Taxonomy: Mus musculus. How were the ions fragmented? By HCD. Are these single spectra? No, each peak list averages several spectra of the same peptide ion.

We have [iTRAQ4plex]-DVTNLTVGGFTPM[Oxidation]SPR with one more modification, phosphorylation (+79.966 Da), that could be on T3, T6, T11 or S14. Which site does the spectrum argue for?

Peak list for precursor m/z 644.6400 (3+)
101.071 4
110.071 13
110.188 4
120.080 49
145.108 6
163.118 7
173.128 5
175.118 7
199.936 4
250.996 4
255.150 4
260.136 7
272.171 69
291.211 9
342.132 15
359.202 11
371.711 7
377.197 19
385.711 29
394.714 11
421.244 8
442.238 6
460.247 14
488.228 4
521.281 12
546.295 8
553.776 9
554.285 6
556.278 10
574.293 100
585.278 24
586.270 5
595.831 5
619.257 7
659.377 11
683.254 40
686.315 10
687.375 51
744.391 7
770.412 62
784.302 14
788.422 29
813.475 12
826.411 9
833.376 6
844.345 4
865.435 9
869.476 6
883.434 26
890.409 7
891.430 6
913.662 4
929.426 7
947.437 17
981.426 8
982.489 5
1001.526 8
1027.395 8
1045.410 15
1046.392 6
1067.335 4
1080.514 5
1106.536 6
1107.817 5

Placement on S14 fits y5++ at 342.132 and y5+ at 683.254; placement on T11 does not. ion(s): y5++ at 342.132, y5+ at 683.254 and b6+ at 788.422 | fits: S14 | does not fit: T6. Judged by y5+ at 683.254, b5+ at 687.375 and b6+ at 788.422, the fit is to S14 and not to T3. Site: S14. Peptide: [iTRAQ4plex]-DVTNLTVGGFTPM[Oxidation]S[Phospho]PR.

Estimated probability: 99%
Assigned peaks:
- immonium F, 120.080
- intact tag, 145.108
- y1+, 175.118
- b1+, 260.136
- y2+, 272.171
- y5++, 342.132
- b2+, 359.202
- b3-H2O+, 442.238
- b3+, 460.247
- y4-H3PO4+, 488.228
- a4+, 546.295
- b4-H2O+, 556.278
- b4+, 574.293
- y5-H3PO4+, 585.278
- y5-CH4SO+, 619.257
- a5+, 659.377
- y5+, 683.254
- b5+, 687.375
- b6-H2O+, 770.412
- y6+, 784.302
- b6+, 788.422
- b7-H2O+, 869.476
- y8-H3PO4+, 890.409
- y9-H3PO4+, 947.437
- y9-CH4SO+, 981.426
- b9+, 1001.526
- y9-H2O+, 1027.395
- y9+, 1045.410